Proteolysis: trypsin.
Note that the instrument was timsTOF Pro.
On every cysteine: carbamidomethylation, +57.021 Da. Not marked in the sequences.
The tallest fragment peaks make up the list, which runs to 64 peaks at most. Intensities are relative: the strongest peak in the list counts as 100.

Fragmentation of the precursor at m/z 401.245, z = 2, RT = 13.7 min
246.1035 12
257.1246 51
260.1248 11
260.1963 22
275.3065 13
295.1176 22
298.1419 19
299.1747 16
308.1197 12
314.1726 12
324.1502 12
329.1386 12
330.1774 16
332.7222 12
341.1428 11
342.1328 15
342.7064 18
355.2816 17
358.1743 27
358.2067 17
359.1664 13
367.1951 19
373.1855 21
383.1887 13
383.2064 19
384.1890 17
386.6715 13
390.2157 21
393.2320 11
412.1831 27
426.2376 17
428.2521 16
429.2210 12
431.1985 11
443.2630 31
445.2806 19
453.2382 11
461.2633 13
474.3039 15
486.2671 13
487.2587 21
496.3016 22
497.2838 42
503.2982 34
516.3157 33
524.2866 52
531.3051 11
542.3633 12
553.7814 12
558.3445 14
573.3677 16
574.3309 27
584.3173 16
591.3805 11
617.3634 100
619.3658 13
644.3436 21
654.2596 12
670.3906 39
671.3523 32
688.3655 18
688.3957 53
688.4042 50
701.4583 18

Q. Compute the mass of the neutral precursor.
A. Using (m/z − 1.00728) × 2, the mass is 800.475 Da.

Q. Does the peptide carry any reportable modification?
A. No, there is none to report.

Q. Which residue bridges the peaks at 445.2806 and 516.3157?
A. A difference of 71.0351 is observed; it matches alanine (A), residue mass 71.0371.

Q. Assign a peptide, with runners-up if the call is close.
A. LATANAIK
Match probability: 99%

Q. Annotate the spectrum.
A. int ANA 257.1246, y2+ 260.1963, int NAI 299.1747, int ATAN 358.1743, y4-NH3+ 428.2521, y4+ 445.2806, b5-H2O+ 453.2382, y5+ 516.3157, b6-H2O+ 524.2866, y6+ 617.3634, y7-H2O+ 670.3906, y7+ 688.3957

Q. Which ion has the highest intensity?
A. For m/z 617.3634, the assignment is y6+: the last 6 residues (TANAIK), charge 1+.

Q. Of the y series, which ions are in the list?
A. y2, y4, y5, y6 and y7.

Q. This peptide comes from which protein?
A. Fructose-1,6-bisphosphatase class 1 (fbp, Q578Z3), residues 39 to 46.

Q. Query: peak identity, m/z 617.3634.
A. What appears at m/z 617.3634 is y6+, namely the last 6 residues (TANAIK), charge 1+.